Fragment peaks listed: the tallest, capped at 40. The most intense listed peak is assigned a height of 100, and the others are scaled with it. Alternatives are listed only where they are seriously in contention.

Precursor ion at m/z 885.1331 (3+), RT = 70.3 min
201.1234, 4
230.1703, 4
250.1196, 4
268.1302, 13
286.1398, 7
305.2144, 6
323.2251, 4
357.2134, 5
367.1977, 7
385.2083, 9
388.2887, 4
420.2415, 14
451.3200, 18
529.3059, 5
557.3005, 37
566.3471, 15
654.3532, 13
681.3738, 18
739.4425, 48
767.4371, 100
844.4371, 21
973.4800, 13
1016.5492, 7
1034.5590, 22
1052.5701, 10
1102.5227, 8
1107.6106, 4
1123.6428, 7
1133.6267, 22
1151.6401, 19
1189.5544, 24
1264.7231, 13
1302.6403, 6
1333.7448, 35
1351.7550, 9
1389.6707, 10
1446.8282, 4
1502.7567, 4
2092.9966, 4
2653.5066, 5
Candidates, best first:
1) (+304.21)-DHPIPSTVISISEEYDDK(+304.21) (99%)
Modified residues: a TMTpro tag on the N-terminus and a TMTpro tag on K18; Share of listed intensity explained: 92%; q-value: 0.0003; Order taken from the database: P5-T7
Assigned peaks:
mz,ion
767.4371,b(4)
739.4425,a(4)
557.3005,b(2)
1333.7448,b(10)-18
1189.5544,y(7)
1133.6267,b(8)-18
1034.5590,b(7)-18
844.4371,y(4)
1151.6401,b(8)
681.3738,y(3)
451.3200,y(1)
566.3471,y(2)
420.2415,b(1)
654.3532,b(3)
1264.7231,b(9)
973.4800,y(5)
268.1302,internal-PST-18
1389.6707,y(9)
1052.5701,b(7)
1351.7550,b(10)
385.2083,internal-PSTV
1102.5227,y(6)
1123.6428,a(8)
286.1398,internal-PST
305.2144,tag ion
1302.6403,y(8)
529.3059,a(2)
1502.7567,y(10)
1446.8282,b(11)-18
201.1234,internal-TV

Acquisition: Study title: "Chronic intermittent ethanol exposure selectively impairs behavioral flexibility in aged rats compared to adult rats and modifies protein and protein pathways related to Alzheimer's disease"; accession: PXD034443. The sample material stems from Rattus norvegicus. Recorded for this sample: material: hippocampus; time: aged (70 weeks old at start); tmt mix: ethanol gavage and water gavage rats; fraction: 18. Protein digestion was performed with trypsin. MS instrument: Q Exactive HF.